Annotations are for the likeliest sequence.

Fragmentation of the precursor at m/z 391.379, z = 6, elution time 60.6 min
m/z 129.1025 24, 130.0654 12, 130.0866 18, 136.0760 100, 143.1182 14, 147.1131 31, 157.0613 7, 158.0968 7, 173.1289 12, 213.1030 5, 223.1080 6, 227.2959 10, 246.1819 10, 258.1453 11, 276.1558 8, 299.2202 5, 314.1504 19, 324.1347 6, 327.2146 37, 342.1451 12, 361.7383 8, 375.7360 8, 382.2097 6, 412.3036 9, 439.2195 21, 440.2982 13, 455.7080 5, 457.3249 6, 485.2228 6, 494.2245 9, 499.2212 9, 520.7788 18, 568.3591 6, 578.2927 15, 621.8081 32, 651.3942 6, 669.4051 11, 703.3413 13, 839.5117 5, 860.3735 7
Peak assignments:
ion	m/z
y1 +K	147.1131
y2 +V	246.1819
y9^2	520.7788
y10^2 +D	578.2927
y11^2 +S	621.8081
y12^2 +Y	703.3413
b3 +RLG	327.2146
b4 +I	440.2982
b5 +Q	568.3591
b6 +T	669.4051
b8 +VA	839.5117
y1-H2O	129.1025
y1-NH3	130.0866
b6-H2O	651.3942
b7-H2O^2	375.7360
a3	299.2202
a4	412.3036
immonium Y	136.0760
Ranked matches:
- RLGIQTVAVYSDADRDSLHVK	0.99
Modifications: none; Calculated mass: 2342.2343 Da; Observed mass: 2342.230 Da; Order not fixed by the main ion series: R1-G3, V7-A8, A13-H19

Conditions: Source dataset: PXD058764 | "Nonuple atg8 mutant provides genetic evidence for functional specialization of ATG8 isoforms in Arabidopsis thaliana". Taxonomy: Arabidopsis thaliana. Conditions of this sample: strain: Col-0; material: seedlings, 7-day-old; extract: streptavidin pull-down of biotinylated proteins, on-bead trypsin digest. Protease used: trypsin. Acquired on Orbitrap Exploris 480 with HCD.